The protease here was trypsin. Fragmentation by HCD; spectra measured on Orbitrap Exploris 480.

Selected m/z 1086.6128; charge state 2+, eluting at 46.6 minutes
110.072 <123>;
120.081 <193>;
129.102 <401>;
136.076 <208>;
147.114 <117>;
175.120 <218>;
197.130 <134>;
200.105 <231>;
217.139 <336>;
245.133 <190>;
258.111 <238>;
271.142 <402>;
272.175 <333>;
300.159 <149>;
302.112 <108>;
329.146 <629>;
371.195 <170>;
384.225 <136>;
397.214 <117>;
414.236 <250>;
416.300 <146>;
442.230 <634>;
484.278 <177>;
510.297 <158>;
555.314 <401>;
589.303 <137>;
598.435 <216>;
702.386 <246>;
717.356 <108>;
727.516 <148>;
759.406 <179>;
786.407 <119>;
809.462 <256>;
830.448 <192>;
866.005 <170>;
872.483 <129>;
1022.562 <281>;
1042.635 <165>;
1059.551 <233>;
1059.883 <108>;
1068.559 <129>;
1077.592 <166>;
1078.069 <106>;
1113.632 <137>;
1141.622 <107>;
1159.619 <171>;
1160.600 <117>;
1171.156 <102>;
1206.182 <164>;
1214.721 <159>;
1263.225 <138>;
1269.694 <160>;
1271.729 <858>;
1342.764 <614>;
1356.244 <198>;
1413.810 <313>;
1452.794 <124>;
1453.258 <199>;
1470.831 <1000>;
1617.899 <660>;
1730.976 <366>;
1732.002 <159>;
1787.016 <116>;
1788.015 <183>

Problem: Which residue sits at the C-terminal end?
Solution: Arginine (R).

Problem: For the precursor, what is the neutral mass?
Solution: 2171.211 Da, which is the difference m/z − 1.00728 multiplied by 2.

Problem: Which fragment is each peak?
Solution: y15 (1470.831), y12 (1271.729), y16 (1617.899), b5 (442.230), b4 (329.146), y13 (1342.764), b6 (555.314), y17 (1730.976), y14 (1413.810), y16(2+) (809.462), a5 (414.236), b7 (702.386), b3 (258.111), int GAA (200.105), y1 (175.120), imm F (120.081), b9 (830.448), b8 (759.406), y17(2+) (866.005), int ADAI (371.195), prec-H2O(2+) (1077.592), y11 (1214.721), y6 (727.516), y3 (416.300), y15-H2O (1452.794)

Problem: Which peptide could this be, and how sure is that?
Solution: AADAILFGAAGETAADVIVKLR
Match confidence: 0.99
Also possible: none found

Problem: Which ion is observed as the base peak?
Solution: Ion y15 is the peak at m/z 1470.831: the last 15 residues (GAAGETAADVIVKLR), charge 1+.